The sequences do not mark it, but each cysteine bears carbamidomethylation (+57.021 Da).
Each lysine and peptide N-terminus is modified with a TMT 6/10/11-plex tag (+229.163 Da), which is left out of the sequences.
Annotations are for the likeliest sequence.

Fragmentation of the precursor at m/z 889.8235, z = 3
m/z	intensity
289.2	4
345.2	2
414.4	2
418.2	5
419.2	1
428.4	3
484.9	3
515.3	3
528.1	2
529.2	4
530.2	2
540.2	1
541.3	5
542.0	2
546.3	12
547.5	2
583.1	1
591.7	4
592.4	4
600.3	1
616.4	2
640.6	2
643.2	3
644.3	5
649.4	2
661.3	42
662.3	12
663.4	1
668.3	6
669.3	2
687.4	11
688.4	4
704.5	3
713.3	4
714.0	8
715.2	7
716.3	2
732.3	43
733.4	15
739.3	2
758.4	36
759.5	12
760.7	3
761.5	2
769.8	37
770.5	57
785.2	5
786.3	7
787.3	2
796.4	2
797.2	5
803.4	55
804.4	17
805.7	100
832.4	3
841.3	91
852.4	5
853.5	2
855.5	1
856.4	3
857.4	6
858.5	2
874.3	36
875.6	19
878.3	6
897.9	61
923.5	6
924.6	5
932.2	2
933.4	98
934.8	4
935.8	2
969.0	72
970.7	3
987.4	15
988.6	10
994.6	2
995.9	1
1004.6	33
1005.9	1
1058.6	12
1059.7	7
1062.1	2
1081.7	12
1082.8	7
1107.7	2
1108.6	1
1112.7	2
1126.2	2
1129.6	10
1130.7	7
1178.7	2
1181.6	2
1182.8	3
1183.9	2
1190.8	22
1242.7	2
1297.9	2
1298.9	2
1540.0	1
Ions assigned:
805.7,b14++
933.4,b17++
841.3,b15++
969.0,b18++
897.9,b16++ or y17-H2O++
803.4,y7
732.3,y6
661.3,y5
769.8,b13++
874.3,y8
758.4,b6
804.4,y7 isotope
987.4,y9
733.4,y6 isotope
759.5,b6 isotope
546.3,y4
1058.6,y10
1081.7,b9
662.3,y5 isotope
687.4,b5
1129.6,y11
988.6,y9 isotope
1082.8,b9 isotope
786.3,y7-NH3
1130.7,y11 isotope
1059.7,y10 isotope
857.4,y8-NH3
644.3,y5-NH3
418.2,y3
289.2,y2
688.4,b5 isotope
529.2,y4-NH3
704.5,b12-H2O++
1182.8,b10
856.4,y8-H2O
643.2,y5-H2O
515.3,b3
1183.9,b10 isotope
616.4,b4
1297.9,b11
787.3,y7-NH3 isotope
1298.9,b11 isotope
858.5,y8-NH3 isotope
530.2,y4-NH3 isotope
547.5,y4 isotope
419.2,y3 isotope
855.5,b7
Peptide candidates: {"ALTTAAPLLTDQLAALAAADQENR": "99%"}
Mods: only the fixed ones; Formula: C112[13C]4H196N31[15N]O39; Calculated mass: 2666.4442 Da; Mass error: +1.7 ppm; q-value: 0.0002; Observed mass: 2666.449 Da; Order not shown by the fragments: A1-T3, Q12-L13, N23-R24

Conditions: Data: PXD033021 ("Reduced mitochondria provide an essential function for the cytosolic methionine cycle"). The sample derives from Paratrimastix pyriformis. Recorded for this sample: material: cells; tmt channels: differential centrifugation subcellular fractions (LOPIT). The proteins were cleaved with trypsin. MS/MS on Orbitrap Fusion, fragmentation by CID. MS2 resolution: low (0.5 m/z tolerance).